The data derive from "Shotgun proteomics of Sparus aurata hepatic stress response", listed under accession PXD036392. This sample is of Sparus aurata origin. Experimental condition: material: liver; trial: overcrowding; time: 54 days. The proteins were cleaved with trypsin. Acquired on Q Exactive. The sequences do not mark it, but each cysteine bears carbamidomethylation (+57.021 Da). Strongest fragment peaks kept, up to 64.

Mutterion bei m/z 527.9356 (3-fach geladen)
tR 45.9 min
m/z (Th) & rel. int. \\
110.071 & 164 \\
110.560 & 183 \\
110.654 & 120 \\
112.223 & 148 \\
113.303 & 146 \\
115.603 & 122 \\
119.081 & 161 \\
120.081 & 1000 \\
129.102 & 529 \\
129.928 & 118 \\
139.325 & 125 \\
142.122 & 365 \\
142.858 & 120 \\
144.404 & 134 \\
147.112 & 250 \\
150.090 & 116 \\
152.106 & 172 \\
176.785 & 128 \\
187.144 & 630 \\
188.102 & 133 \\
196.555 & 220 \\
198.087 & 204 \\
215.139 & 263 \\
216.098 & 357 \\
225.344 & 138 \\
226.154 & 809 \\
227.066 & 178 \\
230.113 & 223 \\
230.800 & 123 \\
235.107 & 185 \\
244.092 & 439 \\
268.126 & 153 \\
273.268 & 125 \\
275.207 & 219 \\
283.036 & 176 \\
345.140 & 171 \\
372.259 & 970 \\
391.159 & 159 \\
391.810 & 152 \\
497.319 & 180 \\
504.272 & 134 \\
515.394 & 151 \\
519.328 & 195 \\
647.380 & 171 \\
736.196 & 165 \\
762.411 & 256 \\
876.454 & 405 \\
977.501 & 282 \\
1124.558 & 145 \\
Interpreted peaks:
120.081: immonium F
129.102: y1-H2O
147.112: y1
187.144: a2
215.139: b2
275.207: y2
345.140: int. TQD
372.259: y3
391.159: int. QDF
519.328: y4
647.380: y5
762.411: y6
876.454: y7
977.501: y8
Possible sequences:
* LTQDFTNDQFPKK | very high, 99%
Chemical formula: C71H108N18O23; Theoretical neutral mass: 1580.7835 Da; Bonds covered: 9 of 12; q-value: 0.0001; From protein: Aspartate aminotransferase (GOT1, A0A671W439); Organism: Sparus aurata